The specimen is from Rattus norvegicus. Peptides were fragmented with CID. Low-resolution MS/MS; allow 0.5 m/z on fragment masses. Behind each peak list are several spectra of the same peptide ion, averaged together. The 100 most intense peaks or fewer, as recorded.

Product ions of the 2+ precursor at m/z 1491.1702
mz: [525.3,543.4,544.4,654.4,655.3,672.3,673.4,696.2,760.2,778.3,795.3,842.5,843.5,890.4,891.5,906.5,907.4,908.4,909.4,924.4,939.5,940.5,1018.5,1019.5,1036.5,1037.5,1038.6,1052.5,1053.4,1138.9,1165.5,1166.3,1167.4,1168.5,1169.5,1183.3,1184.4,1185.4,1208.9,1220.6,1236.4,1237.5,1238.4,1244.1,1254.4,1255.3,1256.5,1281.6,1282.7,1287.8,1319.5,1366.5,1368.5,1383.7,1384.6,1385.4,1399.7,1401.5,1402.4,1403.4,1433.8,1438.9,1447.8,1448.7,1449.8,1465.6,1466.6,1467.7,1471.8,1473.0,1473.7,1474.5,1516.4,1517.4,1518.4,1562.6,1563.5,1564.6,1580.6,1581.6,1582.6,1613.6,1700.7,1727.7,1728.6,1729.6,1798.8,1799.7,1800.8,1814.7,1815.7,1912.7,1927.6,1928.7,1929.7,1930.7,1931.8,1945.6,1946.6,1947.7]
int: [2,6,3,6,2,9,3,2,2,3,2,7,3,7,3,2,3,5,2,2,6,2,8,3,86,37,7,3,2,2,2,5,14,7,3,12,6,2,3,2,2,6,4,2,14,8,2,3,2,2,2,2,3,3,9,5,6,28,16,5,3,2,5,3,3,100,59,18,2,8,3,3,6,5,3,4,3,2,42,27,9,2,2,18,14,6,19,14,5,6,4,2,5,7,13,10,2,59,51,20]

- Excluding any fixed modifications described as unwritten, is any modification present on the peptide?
  No, none.

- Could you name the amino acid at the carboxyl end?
  That is lysine (K).

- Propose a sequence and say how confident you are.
  ANYFAEVEQMAFDPSNMPPGIEPSPDK
Reliability: 99%

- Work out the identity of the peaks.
  525.3 y5-H2O
672.3 y6
673.4 y6+i
696.2 b6
778.3 b7-NH3
795.3 b7
842.5 y8
843.5 y8+i
907.4 b8-NH3
939.5 y9
940.5 y9+i
1018.5 y10-H2O
1036.5 y10
1037.5 y10+i
1052.5 b9
1053.4 b9+i
1166.3 b10-NH3
1167.4 y11
1168.5 y11+i
1183.3 b10
1184.4 b10+i
1236.4 b11-H2O
1237.5 b11-NH3
1238.4 b11-NH3+i
1254.4 b11
1255.3 b11+i
1281.6 y12
1282.7 y12+i
1368.5 y13
1384.6 b12-NH3
1385.4 b12-NH3+i
1401.5 b12
1402.4 b12+i
1465.6 y14
1466.6 y14+i
1516.4 b13
1517.4 b13+i
1562.6 y15-H2O
1580.6 y15
1581.6 y15+i
1613.6 b14
1700.7 b15
1727.7 y16
1728.6 y16+i
1798.8 y17
1799.7 y17+i
1814.7 b16
1815.7 b16+i
1912.7 y18-NH3
1927.6 b17-H2O
1928.7 b17-NH3
1929.7 y18
1930.7 y18+i
1945.6 b17
1946.6 b17+i

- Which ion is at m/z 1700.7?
  m/z 1700.7 is due to b15, that is, the first 15 residues (ANYFAEVEQMAFDPS), charge 1+.

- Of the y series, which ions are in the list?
  y6, y8, y9, y10, y11, y12, y13, y14, y15, y16, y17 and y18.

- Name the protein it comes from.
  Catalase (Cat, P04762), residues 323 to 349.